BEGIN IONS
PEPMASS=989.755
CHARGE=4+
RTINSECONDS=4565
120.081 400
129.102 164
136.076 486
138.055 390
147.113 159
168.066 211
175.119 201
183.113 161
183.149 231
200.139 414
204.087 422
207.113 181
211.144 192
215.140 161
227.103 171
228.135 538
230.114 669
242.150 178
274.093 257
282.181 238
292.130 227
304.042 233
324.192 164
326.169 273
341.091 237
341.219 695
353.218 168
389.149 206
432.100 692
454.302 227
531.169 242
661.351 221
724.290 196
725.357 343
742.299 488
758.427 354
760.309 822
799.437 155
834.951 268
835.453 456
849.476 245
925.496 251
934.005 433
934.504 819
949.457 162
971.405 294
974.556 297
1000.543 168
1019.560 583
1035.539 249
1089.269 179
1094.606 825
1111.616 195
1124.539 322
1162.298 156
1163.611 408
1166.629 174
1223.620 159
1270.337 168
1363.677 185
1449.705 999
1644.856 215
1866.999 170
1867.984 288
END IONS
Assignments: y1+ +K (147.113); y7+ (849.476); y9+ +DA (1035.539); y12+ +AQE (1363.677); y15+ +PLA (1644.856); b10+ (949.457); y1-H2O+ (129.102); a2+ (207.113); immonium Y (136.076)
Likeliest peptide: AYASADTAVVAAGNPNNLVDALAAAPLAAQEDAPIYLTDK, tentative
Likely co-fragmented peptide: QVLIYQALGLPTPEFAHISLILNTEGK, charge 3, m/z 989.22; its peaks: b2+ (228.135); b3+ (341.219); b4+ (454.302); y6+ (661.351); y9+ (974.556); y17+ (1866.999)

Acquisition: Proteins were subjected to digestion with trypsin. Mass spectrometer: Orbitrap Exploris 480. Fragmentation method: HCD.